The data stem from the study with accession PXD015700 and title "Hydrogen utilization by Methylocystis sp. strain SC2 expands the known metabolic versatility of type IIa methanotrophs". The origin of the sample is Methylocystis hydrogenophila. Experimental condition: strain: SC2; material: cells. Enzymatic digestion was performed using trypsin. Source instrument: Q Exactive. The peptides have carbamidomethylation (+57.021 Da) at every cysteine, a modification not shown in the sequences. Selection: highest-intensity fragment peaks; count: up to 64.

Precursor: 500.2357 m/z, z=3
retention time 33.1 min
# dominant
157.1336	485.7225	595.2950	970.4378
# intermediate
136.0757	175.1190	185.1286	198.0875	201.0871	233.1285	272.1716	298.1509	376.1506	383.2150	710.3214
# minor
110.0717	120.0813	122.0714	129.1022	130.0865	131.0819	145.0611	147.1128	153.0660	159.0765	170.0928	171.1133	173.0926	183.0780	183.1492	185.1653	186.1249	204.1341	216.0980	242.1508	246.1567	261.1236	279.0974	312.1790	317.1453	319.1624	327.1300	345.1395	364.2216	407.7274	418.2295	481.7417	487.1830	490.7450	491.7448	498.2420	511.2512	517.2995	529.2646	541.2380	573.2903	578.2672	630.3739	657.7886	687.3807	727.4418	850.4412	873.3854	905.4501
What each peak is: y1 (175.1190), y2 (312.1790), y3 (383.2150), y4 (498.2420), y5 (595.2950), y5++ (298.1509), y6 (710.3214), y7 (873.3854), y8 (970.4378), y8++ (485.7225), y12++ (657.7886), b2 (185.1286), b3 (242.1508), b6 (529.2646), y5-NH3 (578.2672), y9-H2O++ (541.2380), b6-H2O (511.2512), a2 (157.1336), internal SA-CO (131.0819), internal GS (145.0611), internal SA (159.0765), internal LG (171.1133), internal AE-CO (173.0926), internal AE-H2O (183.0780), internal GSA-H2O (198.0875), internal AE (201.0871), internal GSA (216.0980), internal PY-CO (233.1285), internal PY (261.1236), internal YD (279.0974), internal GSAE (345.1395), internal PYD (376.1506), Imm-H (110.0717), Imm-Y (136.0757)
First choice: ALGSAEPYDPDAHR
P(correct): 0.99
PTMs: none
Molecular formula: C64H95N19O23
Calculated monoisotopic mass: 1497.6848 Da
Explained intensity: 82%
Bond coverage: 10 of 13
Measured neutral mass: 1497.685 Da
Stretches of unproven order: A1-L2, S4-E6